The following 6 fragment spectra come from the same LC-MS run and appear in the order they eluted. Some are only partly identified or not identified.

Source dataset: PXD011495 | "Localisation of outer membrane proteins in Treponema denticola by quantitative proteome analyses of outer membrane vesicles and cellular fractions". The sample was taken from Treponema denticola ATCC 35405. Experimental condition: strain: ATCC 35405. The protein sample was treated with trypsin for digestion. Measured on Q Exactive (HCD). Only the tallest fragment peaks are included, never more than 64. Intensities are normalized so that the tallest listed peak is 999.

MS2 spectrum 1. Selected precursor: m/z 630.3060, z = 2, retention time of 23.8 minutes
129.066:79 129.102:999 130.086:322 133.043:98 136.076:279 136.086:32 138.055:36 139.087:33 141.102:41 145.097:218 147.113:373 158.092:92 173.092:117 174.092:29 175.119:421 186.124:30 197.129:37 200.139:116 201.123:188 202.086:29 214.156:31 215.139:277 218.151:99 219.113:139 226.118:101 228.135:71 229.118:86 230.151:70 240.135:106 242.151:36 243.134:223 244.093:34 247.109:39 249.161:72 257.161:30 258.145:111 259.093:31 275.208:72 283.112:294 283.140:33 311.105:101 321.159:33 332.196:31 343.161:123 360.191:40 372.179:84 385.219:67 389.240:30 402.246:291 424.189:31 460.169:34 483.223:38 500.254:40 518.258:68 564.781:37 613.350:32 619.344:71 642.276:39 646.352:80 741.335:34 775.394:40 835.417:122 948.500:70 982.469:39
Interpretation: M[Oxidation]YITDNETKK with an M+1 precursor - 99%
Source protein: GTPase HflX (hflX, Q73J26); Protein's organism: Treponema denticola; Order taken from the database: M1-Y2, T4-D5, N6-T8
Identified fragments:
y1-H2O	129.102
y1-NH3	130.086
Imm-Y	136.076
y1	147.113
b2-CH4SO	247.109
y2	275.208
a2	283.112
b2	311.105
b3-CH4SO	360.191
b3	424.189
int. TDNE	460.169
y5	619.344
y7	835.417
y8	948.500

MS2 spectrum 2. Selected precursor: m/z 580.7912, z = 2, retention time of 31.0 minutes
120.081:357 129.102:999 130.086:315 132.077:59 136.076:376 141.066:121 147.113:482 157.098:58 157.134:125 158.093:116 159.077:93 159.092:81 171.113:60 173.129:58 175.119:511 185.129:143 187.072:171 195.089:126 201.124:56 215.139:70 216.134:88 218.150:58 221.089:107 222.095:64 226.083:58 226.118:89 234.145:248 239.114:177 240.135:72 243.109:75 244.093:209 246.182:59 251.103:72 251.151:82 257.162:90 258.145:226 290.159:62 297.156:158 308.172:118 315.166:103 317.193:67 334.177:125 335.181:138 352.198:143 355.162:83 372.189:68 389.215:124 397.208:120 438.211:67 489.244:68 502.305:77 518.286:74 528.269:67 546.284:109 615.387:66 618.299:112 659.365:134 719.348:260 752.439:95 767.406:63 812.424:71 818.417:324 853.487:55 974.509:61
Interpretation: ADGVVTYHE[Methyl]R - 85%
Source protein: Large ribosomal subunit protein bL27 (rpmA, Q73LW3); Protein's organism: Treponema denticola; Order taken from the database: A1-D2, Y7-E9
Identified fragments:
Imm-Y	136.076
y1-NH3	158.093
a2	159.077
y1	175.119
b2	187.072
b3-H2O	226.083
b3	244.093
y3-NH3	438.211
y4	618.299
y5	719.348
y6	818.417
y8	974.509

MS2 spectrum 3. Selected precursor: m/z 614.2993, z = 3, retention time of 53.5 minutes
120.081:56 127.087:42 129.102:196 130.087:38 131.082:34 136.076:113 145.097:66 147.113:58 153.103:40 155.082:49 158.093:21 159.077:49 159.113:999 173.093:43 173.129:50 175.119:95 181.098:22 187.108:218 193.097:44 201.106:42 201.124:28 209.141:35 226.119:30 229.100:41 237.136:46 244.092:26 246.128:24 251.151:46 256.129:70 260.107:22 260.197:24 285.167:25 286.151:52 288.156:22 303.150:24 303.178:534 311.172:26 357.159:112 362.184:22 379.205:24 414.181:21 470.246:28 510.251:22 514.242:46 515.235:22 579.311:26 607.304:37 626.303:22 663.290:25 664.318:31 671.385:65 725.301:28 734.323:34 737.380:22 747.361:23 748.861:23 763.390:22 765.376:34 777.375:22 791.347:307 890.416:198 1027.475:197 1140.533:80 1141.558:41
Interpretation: SVTGPMQLHVGANMDQR - 99%
Source protein: Flagellin (TDE_1475, Q73MN3); Protein's organism: Treponema denticola; Termini: one end was not made by the enzyme; Order taken from the database: S1-V2, P5-L8, N13-D15
Identified fragments:
int. GP-CO	127.087
int. TG-CO	131.082
int. GP	155.082
y1-NH3	158.093
int. TG	159.077
a2	159.113
int. VT-CO	173.129
y1	175.119
b2	187.108
int. PM-CO	201.106
int. VT	201.124
int. HV-CO	209.141
int. PM	229.100
int. HV	237.136
int. DQ	244.092
int. LH	251.151
int. TGP	256.129
int. MQ	260.107
y2-H2O	285.167
y2-NH3	286.151
b3	288.156
y2	303.178
int. PMQ	357.159
int. GPMQ	414.181
int. PMQL	470.246
int. MQLH	510.251
y9^2	514.242
int. PMQLH	607.304
y11-NH3^2	626.303
y5	663.290
y6	734.323
y13^2	748.861
y14^2	777.375
y7	791.347
y8	890.416
y9	1027.475

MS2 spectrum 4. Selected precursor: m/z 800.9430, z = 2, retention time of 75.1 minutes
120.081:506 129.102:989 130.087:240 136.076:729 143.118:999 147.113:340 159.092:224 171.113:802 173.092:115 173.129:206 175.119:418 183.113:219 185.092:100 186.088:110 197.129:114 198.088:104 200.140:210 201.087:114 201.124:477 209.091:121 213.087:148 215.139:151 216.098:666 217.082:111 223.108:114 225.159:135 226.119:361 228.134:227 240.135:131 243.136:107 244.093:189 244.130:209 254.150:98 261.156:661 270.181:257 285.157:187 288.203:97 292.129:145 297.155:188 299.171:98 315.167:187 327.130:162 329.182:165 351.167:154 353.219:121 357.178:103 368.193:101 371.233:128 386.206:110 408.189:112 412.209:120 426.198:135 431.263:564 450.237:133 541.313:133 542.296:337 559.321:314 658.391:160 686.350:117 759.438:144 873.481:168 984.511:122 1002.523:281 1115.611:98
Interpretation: GIVTNIENTVQGINK with an M+1 precursor - 99%
Source protein: Cell division protein FtsA (ftsA, Q73NF0); Protein's organism: Treponema denticola; Order taken from the database: G1-I2, G12-I13
Identified fragments:
y1-H2O	129.102
y1-NH3	130.087
a2	143.118
y1	147.113
b2	171.113
y2-NH3	244.130
y2	261.156
b3	270.181
int. VQG	285.157
int. VTN-H2O	297.155
int. QGI	299.171
int. VTN	315.167
int. TNI	329.182
b4-H2O	353.219
int. NIE	357.178
b4	371.233
int. TVQG	386.206
y4	431.263
y5-NH3	542.296
y5	559.321
y6	658.391
y7	759.438
y8	873.481
y9-H2O	984.511
y9	1002.523
y10	1115.611

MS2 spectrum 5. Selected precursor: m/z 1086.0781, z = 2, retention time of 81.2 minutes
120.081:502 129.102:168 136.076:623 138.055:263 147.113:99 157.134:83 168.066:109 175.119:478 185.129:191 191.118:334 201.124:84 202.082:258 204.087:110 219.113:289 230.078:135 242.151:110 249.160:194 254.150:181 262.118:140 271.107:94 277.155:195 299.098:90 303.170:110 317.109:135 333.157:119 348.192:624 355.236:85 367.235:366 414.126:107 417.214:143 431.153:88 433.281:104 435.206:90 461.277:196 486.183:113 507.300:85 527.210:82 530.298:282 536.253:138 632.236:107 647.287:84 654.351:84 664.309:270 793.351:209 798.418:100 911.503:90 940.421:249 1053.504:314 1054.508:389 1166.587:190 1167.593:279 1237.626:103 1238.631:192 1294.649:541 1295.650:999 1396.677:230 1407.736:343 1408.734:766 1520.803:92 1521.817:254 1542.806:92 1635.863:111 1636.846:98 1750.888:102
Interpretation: ALYIISLPESGDLGSFFNVK with an M+1 precursor - 90%
Source protein: M23/M37 peptidase domain protein (TDE_2189, Q73KM8); Protein's organism: Treponema denticola; Order taken from the database: A1-L2, I5-L7, P8-D12, G14-V19
Identified fragments:
Imm-F	120.081
y1-H2O	129.102
Imm-Y	136.076
y1	147.113
a2	157.134
b2	185.129
b3	348.192
a4	433.281
b4	461.277
int. PESGD	486.183
y7	798.418
y8	911.503
y13	1396.677

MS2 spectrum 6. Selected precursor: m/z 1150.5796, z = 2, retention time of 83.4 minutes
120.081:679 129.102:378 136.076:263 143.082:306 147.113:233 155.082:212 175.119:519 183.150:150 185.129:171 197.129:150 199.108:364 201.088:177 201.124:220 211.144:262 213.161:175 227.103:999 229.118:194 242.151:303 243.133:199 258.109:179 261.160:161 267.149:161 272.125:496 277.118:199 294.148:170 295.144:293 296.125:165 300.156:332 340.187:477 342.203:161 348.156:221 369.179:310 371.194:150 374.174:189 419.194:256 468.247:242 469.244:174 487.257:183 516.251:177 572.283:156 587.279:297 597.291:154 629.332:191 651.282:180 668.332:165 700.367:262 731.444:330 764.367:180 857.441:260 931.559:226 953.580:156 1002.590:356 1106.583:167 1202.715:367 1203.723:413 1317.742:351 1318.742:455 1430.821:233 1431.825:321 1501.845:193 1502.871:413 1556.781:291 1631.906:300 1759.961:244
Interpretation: AAEFFLPGVDFLLDIGGQDM[Oxidation]K with an M+1 precursor - 50%
Identified fragments:
Imm-F	120.081
y1-H2O	129.102
b2	143.082
y1	147.113
b3	272.125
y2-NH3	277.118
y2	294.148
b4	419.194
y6-CH4SO	587.279
y6	651.282
y7-CH4SO	700.367
y7	764.367